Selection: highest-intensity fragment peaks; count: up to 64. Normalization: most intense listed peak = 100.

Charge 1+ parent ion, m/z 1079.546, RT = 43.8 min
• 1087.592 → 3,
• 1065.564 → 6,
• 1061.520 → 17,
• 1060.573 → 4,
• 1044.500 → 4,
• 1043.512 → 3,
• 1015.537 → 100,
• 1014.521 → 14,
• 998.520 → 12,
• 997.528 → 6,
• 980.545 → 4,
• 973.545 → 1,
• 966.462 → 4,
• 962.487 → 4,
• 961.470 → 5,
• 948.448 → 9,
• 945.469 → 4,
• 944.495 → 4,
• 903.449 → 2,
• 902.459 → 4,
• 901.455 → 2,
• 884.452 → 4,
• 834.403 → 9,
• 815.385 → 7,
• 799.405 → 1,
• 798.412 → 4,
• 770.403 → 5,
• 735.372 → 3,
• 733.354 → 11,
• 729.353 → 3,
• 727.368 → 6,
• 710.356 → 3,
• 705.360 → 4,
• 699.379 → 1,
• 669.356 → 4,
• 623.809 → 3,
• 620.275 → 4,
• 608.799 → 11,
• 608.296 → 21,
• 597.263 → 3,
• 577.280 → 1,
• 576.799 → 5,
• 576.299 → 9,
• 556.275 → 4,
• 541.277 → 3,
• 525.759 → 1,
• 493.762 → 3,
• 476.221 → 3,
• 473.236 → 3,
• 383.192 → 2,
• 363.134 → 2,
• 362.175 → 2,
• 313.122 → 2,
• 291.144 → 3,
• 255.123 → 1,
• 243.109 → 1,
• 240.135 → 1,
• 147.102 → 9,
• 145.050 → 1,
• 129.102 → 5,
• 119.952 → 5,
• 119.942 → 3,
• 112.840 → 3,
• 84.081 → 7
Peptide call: KESQM[+15.9949]LTNL, 0.90
Modified residues: oxidation on M5; Calculated monoisotopic mass: 1078.5329 Da; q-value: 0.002; Protein match: Centromere protein U (CENPU, Q71F23); Residues whose order the peaks leave open: K1-S3
Assignments: imm(K-NH3) = 84.081; b4 = 473.236; b5-CH4SO = 556.275; b5 = 620.275; b6-CH4SO = 669.356; a6 = 705.360; b6 = 733.354; y6 = 735.372; b7-CH4SO = 770.403; b7 = 834.403; b8-CH4SO = 884.452; b8 = 948.448; precursor-CH4SO = 1015.537

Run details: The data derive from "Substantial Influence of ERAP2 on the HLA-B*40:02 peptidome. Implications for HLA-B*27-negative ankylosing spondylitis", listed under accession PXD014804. Taxonomy: Homo sapiens. Conditions of this sample: strain: HMy2.C1R transfected with HLA-B*40:02; material: B lymphoblastoid cells; extract: HLA class I-bound peptides (W6/32 immunoaffinity, acid elution). No protease was used to prepare these peptides. Instrument: Q Exactive; fragmentation: HCD.